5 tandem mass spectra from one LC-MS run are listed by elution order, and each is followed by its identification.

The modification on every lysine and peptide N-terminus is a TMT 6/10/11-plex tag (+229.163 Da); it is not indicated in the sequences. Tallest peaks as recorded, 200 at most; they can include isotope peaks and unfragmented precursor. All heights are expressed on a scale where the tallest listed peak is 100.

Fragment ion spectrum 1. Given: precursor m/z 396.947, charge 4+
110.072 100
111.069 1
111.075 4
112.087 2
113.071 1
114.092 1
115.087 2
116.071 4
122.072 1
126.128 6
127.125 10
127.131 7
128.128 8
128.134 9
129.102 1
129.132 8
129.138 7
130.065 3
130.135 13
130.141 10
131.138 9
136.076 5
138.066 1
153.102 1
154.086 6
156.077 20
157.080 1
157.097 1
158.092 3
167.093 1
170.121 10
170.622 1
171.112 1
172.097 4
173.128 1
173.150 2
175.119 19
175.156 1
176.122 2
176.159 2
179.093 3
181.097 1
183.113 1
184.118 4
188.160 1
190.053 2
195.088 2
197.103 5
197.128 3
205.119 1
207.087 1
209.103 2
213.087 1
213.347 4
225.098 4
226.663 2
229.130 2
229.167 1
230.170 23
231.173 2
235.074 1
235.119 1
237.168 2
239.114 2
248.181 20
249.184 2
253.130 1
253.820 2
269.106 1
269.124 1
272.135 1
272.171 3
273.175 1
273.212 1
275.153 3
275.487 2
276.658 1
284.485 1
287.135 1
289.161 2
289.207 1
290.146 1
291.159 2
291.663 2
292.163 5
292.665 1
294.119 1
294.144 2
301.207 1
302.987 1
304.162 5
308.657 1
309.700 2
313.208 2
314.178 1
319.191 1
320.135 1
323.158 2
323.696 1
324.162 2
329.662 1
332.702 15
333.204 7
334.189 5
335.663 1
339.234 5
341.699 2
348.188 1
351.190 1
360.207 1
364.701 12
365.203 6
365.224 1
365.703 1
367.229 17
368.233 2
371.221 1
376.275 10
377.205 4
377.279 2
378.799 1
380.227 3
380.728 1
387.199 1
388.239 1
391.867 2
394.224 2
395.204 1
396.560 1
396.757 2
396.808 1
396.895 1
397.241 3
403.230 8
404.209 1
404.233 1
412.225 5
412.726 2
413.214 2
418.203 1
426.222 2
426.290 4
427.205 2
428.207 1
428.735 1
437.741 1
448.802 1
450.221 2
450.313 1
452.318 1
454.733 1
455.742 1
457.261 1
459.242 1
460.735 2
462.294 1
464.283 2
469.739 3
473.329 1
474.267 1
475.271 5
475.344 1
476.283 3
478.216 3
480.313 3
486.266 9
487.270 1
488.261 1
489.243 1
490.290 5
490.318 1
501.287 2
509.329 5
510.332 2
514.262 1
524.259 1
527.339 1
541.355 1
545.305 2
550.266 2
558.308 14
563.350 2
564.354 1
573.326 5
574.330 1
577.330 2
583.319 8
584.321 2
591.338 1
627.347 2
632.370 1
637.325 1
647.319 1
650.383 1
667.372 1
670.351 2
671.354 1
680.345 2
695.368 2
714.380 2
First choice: HIM(+15.99)SHSPM(+15.99)VER
How sure: very strong, 99%
Ion assignments: 175.119 [y1+ +R], 304.162 [y2+ +E], 403.230 [y3+ +V], 550.266 [y4+ +M(+15.99)], 647.319 [y5+ +P], 324.162 [y5++], 367.229 [b1+ +H], 184.118 [b1++], 480.313 [b2+ +I], 627.347 [b3+ +M(+15.99)], 314.178 [b3++], 714.380 [b4+ +S], 426.222 [b5++ +H], 284.485 [b5+++], 469.739 [b6++ +S], 158.092 [y1-NH3+], 287.135 [y2-NH3+], 486.266 [y4-CH4SO+], 583.319 [y5-CH4SO+], 292.163 [y5-CH4SO++], 670.351 [y6-CH4SO+], 427.205 [y7-H2O++], 563.350 [b3-CH4SO+], 650.383 [b4-CH4SO+], 460.735 [b6-H2O++], 339.234 [a1+], 452.318 [a2+], 110.072 [imm H], 112.087 [imm R-NH3], 230.170 [whole tag], 126.128 [reporter ion], 127.125 [reporter ion], 127.131 [reporter ion], 128.128 [reporter ion], 128.134 [reporter ion], 129.132 [reporter ion], 129.138 [reporter ion], 130.135 [reporter ion], 130.141 [reporter ion], 131.138 [reporter ion], 111.075 [imm H iso1], 176.122 [y1+ iso1], 231.173 [whole tag iso1], 292.665 [y5-CH4SO++ iso1], 368.233 [b1+ iso1], 404.233 [y3+ iso1], 487.270 [y4-CH4SO+ iso1], 564.354 [b3-CH4SO+ iso1], 584.321 [y5-CH4SO+ iso1], 671.354 [y6-CH4SO+ iso1]

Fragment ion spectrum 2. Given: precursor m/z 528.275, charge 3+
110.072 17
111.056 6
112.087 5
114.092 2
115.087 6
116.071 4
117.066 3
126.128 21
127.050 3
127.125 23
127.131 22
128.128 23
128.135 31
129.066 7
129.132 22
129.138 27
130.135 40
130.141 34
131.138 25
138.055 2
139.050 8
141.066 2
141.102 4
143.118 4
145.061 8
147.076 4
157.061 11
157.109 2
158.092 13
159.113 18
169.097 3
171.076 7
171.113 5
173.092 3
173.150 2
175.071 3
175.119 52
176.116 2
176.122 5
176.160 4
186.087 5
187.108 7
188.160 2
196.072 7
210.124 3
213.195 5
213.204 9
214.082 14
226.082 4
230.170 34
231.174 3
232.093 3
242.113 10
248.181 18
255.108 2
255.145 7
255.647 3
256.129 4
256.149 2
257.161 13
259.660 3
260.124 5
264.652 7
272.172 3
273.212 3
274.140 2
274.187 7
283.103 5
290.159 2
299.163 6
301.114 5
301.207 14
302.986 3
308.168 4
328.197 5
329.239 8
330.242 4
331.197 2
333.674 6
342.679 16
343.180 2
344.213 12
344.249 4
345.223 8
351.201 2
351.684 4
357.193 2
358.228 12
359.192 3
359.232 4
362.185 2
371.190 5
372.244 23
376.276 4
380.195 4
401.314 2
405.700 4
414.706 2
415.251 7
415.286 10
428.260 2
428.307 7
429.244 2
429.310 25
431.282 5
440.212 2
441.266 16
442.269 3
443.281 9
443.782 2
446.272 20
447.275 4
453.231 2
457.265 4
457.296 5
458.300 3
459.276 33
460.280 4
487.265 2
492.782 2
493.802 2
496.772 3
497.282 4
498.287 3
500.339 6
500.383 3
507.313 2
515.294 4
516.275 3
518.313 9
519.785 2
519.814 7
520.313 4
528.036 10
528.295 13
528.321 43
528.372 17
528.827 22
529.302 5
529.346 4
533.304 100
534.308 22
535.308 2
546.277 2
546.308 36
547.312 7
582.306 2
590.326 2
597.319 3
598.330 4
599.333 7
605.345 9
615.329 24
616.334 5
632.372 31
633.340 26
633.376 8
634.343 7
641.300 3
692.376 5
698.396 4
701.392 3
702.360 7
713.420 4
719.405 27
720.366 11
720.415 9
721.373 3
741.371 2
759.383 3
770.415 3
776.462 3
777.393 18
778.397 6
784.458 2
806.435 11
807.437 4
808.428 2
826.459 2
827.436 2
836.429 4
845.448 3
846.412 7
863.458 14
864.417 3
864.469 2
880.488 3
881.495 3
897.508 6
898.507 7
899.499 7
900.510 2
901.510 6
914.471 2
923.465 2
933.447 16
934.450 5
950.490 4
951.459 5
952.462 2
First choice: AASSSSGSSVSTAVR
How sure: very strong, 99%
Ion assignments: 175.119 [y1+ +R], 274.187 [y2+ +V], 345.223 [y3+ +A], 446.272 [y4+ +T], 533.304 [y5+ +S], 632.372 [y6+ +V], 719.405 [y7+ +S], 806.435 [y8+ +S], 863.458 [y9+ +G], 950.490 [y10+ +S], 301.207 [b1+ +A], 372.244 [b2+ +A], 459.276 [b3+ +S], 546.308 [b4+ +S], 633.340 [b5+ +S], 720.366 [b6+ +S], 777.393 [b7+ +G], 951.459 [b9+ +SS], 157.109 [y1-H2O+], 158.092 [y1-NH3+], 257.161 [y2-NH3+], 328.197 [y3-NH3+], 428.260 [y4-H2O+], 429.244 [y4-NH3+], 515.294 [y5-H2O+], 516.275 [y5-NH3+], 701.392 [y7-H2O+], 351.201 [y7-H2O++], 845.448 [y9-H2O+], 441.266 [b3-H2O+], 615.329 [b5-H2O+], 702.360 [b6-H2O+], 759.383 [b7-H2O+], 846.412 [b8-H2O+], 933.447 [b9-H2O+], 273.212 [a1+], 344.249 [a2+], 431.282 [a3+], 518.313 [a4+], 605.345 [a5+], 692.376 [a6+], 923.465 [a9+], 117.066 [internal-SG-CO], 127.050 [internal-SG-H2O], 143.118 [internal-AV-CO], 145.061 [internal-SG], 147.076 [internal-SS-CO], 157.061 [internal-SS-H2O], 159.113 [internal-SV-CO], 169.097 [internal-SV-H2O], 171.113 [internal-AV], 173.092 [internal-TA], 175.071 [internal-SS], 187.108 [internal-SV], 214.082 [internal-SSG-H2O], 232.093 [internal-SSG], 242.113 [internal-STA-H2O], 256.129 [internal-SSV-H2O], 260.124 [internal-STA], 274.140 [internal-SSV], 359.192 [internal-VSTA], 112.087 [imm R-NH3], 230.170 [whole tag], 126.128 [reporter ion], 127.125 [reporter ion], 127.131 [reporter ion], 128.128 [reporter ion], 128.135 [reporter ion], 129.132 [reporter ion], 129.138 [reporter ion], 130.135 [reporter ion], 130.141 [reporter ion], 131.138 [reporter ion], 176.122 [y1+ iso1], 231.174 [whole tag iso1], 442.269 [b3-H2O+ iso1], 447.275 [y4+ iso1], 460.280 [b3+ iso1], 534.308 [y5+ iso1], 535.308 [y5+ iso2], 547.312 [b4+ iso1], 616.334 [b5-H2O+ iso1], 633.376 [y6+ iso1], 634.343 [b5+ iso1], 720.415 [y7+ iso1], 721.373 [b6+ iso1], 778.397 [b7+ iso1], 807.437 [y8+ iso1], 808.428 [y8+ iso2], 864.469 [y9+ iso1], 934.450 [b9-H2O+ iso1], 952.462 [b9+ iso1]

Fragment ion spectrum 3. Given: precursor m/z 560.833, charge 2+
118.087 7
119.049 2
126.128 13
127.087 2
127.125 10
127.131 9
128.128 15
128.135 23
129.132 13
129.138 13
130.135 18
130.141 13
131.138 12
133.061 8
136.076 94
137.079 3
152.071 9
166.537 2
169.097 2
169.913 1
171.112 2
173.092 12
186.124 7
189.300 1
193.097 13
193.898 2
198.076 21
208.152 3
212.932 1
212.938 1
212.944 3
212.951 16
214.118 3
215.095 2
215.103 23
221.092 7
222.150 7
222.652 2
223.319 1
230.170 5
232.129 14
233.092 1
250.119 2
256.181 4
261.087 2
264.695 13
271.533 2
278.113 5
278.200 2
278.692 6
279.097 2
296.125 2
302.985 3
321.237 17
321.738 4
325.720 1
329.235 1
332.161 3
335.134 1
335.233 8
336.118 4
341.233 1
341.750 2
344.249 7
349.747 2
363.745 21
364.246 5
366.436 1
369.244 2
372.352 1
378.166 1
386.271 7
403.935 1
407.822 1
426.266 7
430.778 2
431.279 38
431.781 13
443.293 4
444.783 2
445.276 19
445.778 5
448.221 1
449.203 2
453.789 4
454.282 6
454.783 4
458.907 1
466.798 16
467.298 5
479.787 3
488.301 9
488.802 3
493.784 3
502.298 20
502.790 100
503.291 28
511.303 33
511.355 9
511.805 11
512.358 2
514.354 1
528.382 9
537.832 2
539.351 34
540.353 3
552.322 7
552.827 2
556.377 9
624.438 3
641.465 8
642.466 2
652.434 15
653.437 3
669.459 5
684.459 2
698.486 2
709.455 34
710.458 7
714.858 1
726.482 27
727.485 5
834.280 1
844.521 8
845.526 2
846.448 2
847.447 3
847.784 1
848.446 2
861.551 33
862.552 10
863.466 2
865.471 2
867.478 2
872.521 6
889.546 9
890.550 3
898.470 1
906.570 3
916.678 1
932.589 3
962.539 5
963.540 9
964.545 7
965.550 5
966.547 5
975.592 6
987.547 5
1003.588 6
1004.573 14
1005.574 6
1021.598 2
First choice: RGIIGYNV
How sure: very strong, 99%
Ion assignments: 118.087 [y1+ +V], 232.129 [y2+ +N], 386.271 [b1+ +R], 443.293 [b2+ +G], 556.377 [b3+ +I], 669.459 [b4+ +I], 335.233 [b4++], 726.482 [b5+ +G], 363.745 [b5++], 889.546 [b6+ +Y], 445.276 [b6++], 1003.588 [b7+ +N], 502.298 [b7++], 214.118 [y2-H2O+], 215.103 [y2-NH3+], 378.166 [y3-NH3+], 426.266 [b2-NH3+], 539.351 [b3-NH3+], 652.434 [b4-NH3+], 709.455 [b5-NH3+], 872.521 [b6-NH3+], 493.784 [b7-NH3++], 528.382 [a3+], 641.465 [a4+], 698.486 [a5+], 861.551 [a6+], 975.592 [a7+], 552.322 [parent-NH3++], 171.112 [internal-GI], 193.097 [internal-GY-CO], 221.092 [internal-GY], 250.119 [internal-YN-CO], 278.113 [internal-YN], 335.134 [internal-GYN], 448.221 [internal-IGYN], 136.076 [imm Y], 230.170 [whole tag], 126.128 [reporter ion], 127.125 [reporter ion], 127.131 [reporter ion], 128.128 [reporter ion], 128.135 [reporter ion], 129.132 [reporter ion], 129.138 [reporter ion], 130.135 [reporter ion], 130.141 [reporter ion], 131.138 [reporter ion], 137.079 [imm Y iso1], 364.246 [b5++ iso1], 445.778 [b6++ iso1], 540.353 [b3-NH3+ iso1], 552.827 [parent-NH3++ iso1], 642.466 [a4+ iso1], 653.437 [b4-NH3+ iso1], 710.458 [b5-NH3+ iso1], 727.485 [b5+ iso1], 862.552 [a6+ iso1], 890.550 [b6+ iso1]

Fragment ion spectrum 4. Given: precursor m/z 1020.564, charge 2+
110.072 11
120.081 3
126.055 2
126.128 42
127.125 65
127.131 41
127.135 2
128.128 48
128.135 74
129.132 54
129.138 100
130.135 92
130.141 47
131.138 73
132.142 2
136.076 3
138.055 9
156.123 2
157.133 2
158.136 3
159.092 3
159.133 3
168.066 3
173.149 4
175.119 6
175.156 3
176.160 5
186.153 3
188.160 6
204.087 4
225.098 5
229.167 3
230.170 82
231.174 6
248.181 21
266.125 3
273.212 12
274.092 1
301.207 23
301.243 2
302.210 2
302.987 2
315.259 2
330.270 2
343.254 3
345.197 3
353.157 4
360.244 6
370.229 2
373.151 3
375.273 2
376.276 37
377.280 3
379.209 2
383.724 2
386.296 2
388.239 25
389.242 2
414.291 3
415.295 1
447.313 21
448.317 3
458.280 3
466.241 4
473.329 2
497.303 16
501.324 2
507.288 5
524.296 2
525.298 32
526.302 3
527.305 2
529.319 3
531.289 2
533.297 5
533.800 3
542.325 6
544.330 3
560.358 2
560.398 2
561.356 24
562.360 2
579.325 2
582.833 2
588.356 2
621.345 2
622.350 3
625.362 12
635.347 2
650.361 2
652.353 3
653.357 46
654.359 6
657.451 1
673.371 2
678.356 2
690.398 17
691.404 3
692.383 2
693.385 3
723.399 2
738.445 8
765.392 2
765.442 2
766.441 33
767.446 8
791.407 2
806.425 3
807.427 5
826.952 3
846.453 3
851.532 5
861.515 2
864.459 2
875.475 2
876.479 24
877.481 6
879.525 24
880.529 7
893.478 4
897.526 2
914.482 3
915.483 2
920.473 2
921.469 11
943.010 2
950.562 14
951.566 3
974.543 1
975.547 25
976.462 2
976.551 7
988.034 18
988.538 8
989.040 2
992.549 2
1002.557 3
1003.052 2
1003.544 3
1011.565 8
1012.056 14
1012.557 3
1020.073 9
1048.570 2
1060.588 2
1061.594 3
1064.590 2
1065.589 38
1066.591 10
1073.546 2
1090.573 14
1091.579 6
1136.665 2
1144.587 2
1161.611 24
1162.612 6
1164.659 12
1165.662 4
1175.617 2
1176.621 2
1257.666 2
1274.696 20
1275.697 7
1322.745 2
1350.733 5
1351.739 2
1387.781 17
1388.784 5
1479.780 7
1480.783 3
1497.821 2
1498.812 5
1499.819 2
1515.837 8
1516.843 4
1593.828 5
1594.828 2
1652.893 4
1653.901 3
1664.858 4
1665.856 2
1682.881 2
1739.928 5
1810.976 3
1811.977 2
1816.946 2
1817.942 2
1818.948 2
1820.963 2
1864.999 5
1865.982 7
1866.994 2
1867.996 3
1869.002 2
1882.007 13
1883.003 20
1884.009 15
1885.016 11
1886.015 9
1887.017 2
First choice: ASHQLLADVWENAK
How sure: very strong, 99%
Ion assignments: 376.276 [y1+ +K], 447.313 [y2+ +A], 561.356 [y3+ +N], 690.398 [y4+ +E], 876.479 [y5+ +W], 975.547 [y6+ +V], 1090.573 [y7+ +D], 1161.611 [y8+ +A], 1274.696 [y9+ +L], 1387.781 [y10+ +L], 1515.837 [y11+ +Q], 1652.893 [y12+ +H], 826.952 [y12++], 1739.928 [y13+ +S], 301.207 [b1+ +A], 388.239 [b2+ +S], 525.298 [b3+ +H], 653.357 [b4+ +Q], 766.441 [b5+ +L], 879.525 [b6+ +L], 950.562 [b7+ +A], 1065.589 [b8+ +D], 533.297 [b8++], 1164.659 [b9+ +V], 582.833 [b9++], 1350.733 [b10+ +W], 1479.780 [b11+ +E], 1593.828 [b12+ +N], 1664.858 [b13+ +A], 544.330 [y3-NH3+], 673.371 [y4-NH3+], 1073.546 [y7-NH3+], 1144.587 [y8-NH3+], 1257.666 [y9-NH3+], 1497.821 [y11-H2O+], 1498.812 [y11-NH3+], 370.229 [b2-H2O+], 507.288 [b3-H2O+], 635.347 [b4-H2O+], 861.515 [b6-H2O+], 1048.570 [b8-NH3+], 524.296 [b8-H2O++], 273.212 [a1+], 360.244 [a2+], 497.303 [a3+], 625.362 [a4+], 738.445 [a5+], 851.532 [a6+], 1136.665 [a9+], 1322.745 [a10+], 1011.565 [parent-H2O++], 1012.056 [parent-NH3++], 225.098 [internal-SH], 266.125 [internal-HQ], 353.157 [internal-SHQ], 379.209 [internal-HQL], 466.241 [internal-SHQL], 110.072 [imm H], 159.092 [imm W], 230.170 [whole tag], 126.128 [reporter ion], 127.125 [reporter ion], 127.131 [reporter ion], 127.135 [reporter ion], 128.128 [reporter ion], 128.135 [reporter ion], 129.132 [reporter ion], 129.138 [reporter ion], 130.135 [reporter ion], 130.141 [reporter ion], 131.138 [reporter ion], 132.142 [reporter ion iso1], 231.174 [whole tag iso1], 302.210 [b1+ iso1], 377.280 [y1+ iso1], 389.242 [b2+ iso1], 448.317 [y2+ iso1], 526.302 [b3+ iso1], 527.305 [b3+ iso2], 533.800 [b8++ iso1], 562.360 [y3+ iso1], 654.359 [b4+ iso1], 691.404 [y4+ iso1], 767.446 [b5+ iso1], 877.481 [y5+ iso1], 880.529 [b6+ iso1], 951.566 [b7+ iso1], 976.551 [y6+ iso1], 1012.557 [parent-NH3++ iso1], 1066.591 [b8+ iso1], 1091.579 [y7+ iso1], 1162.612 [y8+ iso1], 1165.662 [b9+ iso1], 1275.697 [y9+ iso1], 1351.739 [b10+ iso1], 1388.784 [y10+ iso1], 1480.783 [b11+ iso1], 1499.819 [y11-NH3+ iso1], 1516.843 [y11+ iso1], 1594.828 [b12+ iso1], 1653.901 [y12+ iso1], 1665.856 [b13+ iso1]

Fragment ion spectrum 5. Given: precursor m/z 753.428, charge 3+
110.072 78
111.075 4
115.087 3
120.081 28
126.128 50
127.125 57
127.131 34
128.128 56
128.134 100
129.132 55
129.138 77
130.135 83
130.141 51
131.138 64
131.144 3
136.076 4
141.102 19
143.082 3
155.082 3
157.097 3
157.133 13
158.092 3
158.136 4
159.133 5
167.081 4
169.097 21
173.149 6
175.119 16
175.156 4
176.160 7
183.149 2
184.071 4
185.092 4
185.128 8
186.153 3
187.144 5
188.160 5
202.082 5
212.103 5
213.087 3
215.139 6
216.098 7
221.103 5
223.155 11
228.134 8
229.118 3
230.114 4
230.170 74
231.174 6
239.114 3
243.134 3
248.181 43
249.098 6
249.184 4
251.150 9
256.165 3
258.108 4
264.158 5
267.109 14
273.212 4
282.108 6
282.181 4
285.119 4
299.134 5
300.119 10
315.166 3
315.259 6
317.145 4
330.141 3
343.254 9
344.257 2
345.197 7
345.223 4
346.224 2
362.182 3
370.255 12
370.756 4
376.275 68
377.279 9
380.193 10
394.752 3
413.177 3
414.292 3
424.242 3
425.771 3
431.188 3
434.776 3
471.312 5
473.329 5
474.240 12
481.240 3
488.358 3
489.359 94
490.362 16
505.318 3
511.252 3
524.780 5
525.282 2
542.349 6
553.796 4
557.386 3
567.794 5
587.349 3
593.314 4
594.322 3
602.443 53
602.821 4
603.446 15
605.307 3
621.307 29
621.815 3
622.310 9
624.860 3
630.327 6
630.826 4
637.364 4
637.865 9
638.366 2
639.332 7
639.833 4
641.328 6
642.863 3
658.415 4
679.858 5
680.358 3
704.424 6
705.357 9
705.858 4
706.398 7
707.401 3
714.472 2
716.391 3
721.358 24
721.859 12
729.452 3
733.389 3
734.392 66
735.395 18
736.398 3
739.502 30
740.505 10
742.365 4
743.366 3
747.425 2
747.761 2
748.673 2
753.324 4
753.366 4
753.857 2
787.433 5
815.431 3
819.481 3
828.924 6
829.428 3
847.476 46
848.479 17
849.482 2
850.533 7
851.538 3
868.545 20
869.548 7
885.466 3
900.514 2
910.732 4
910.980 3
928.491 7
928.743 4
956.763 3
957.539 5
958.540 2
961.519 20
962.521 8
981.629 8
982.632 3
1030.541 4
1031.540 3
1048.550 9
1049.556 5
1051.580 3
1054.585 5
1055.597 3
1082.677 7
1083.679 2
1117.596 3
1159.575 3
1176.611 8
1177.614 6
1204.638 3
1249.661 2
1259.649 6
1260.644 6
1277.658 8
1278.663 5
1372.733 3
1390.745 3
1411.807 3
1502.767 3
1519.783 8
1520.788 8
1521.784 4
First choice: DEFLINSQTIEHIIK
How sure: very strong, 99%
Ion assignments: 376.275 [y1+ +K], 489.359 [y2+ +I], 602.443 [y3+ +I], 739.502 [y4+ +H], 370.255 [y4++], 868.545 [y5+ +E], 434.776 [y5++], 981.629 [y6+ +I], 1082.677 [y7+ +T], 1411.807 [y10+ +NSQ], 345.197 [b1+ +D], 474.240 [b2+ +E], 621.307 [b3+ +F], 734.392 [b4+ +L], 847.476 [b5+ +I], 961.519 [b6+ +N], 1048.550 [b7+ +S], 1176.611 [b8+ +Q], 1277.658 [b9+ +T], 1390.745 [b10+ +I], 1519.783 [b11+ +E], 828.924 [b12++ +H], 885.466 [b13++ +I], 850.533 [y5-H2O+], 425.771 [y5-H2O++], 1030.541 [b7-H2O+], 1159.575 [b8-NH3+], 1259.649 [b9-H2O+], 1372.733 [b10-H2O+], 1502.767 [b11-NH3+], 593.314 [a3+], 706.398 [a4+], 819.481 [a5+], 1249.661 [a9+], 747.425 [parent-H2O+++], 184.071 [internal-NS-H2O], 187.144 [internal-TI-CO], 202.082 [internal-NS], 212.103 [internal-QT-H2O], 215.139 [internal-TI], 216.098 [internal-SQ], 223.155 [internal-HI-CO], 228.134 [internal-IN], 230.114 [internal-QT], 239.114 [internal-EH-CO], 243.134 [internal-IE], 249.098 [internal-EH-H2O], 251.150 [internal-HI], 267.109 [internal-EH], 299.134 [internal-SQT-H2O], 315.166 [internal-INS], 317.145 [internal-SQT], 330.141 [internal-NSQ], 362.182 [internal-IEH-H2O], 380.193 [internal-IEH], 431.188 [internal-NSQT], 481.240 [internal-TIEH], 110.072 [imm H], 120.081 [imm F], 230.170 [whole tag], 126.128 [reporter ion], 127.125 [reporter ion], 127.131 [reporter ion], 128.128 [reporter ion], 128.134 [reporter ion], 129.132 [reporter ion], 129.138 [reporter ion], 130.135 [reporter ion], 130.141 [reporter ion], 131.138 [reporter ion], 131.144 [reporter ion], 111.075 [imm H iso1], 231.174 [whole tag iso1], 370.756 [y4++ iso1], 377.279 [y1+ iso1], 490.362 [y2+ iso1], 594.322 [a3+ iso1], 603.446 [y3+ iso1], 622.310 [b3+ iso1], 707.401 [a4+ iso1], 735.395 [b4+ iso1], 736.398 [b4+ iso2], 740.505 [y4+ iso1], 747.761 [parent-H2O+++ iso1], 829.428 [b12++ iso1], 848.479 [b5+ iso1], 849.482 [b5+ iso2], 851.538 [y5-H2O+ iso1], 869.548 [y5+ iso1], 962.521 [b6+ iso1], 982.632 [y6+ iso1], 1031.540 [b7-H2O+ iso1], 1049.556 [b7+ iso1], 1083.679 [y7+ iso1], 1177.614 [b8+ iso1], 1260.644 [b9-H2O+ iso1], 1278.663 [b9+ iso1], 1520.788 [b11+ iso1], 1521.784 [b11+ iso2]

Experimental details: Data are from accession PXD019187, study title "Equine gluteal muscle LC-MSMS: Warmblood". Sample source (organism): Equus caballus. Sample details: strain: Warmblood; material: gluteus medius muscle; mixed groups: myofibrillar myopathy and control horses in one TMT10 set; extract: RIPA buffer protein extract, tryptic peptides. Proteins were digested with trypsin. Run on Q Exactive HF.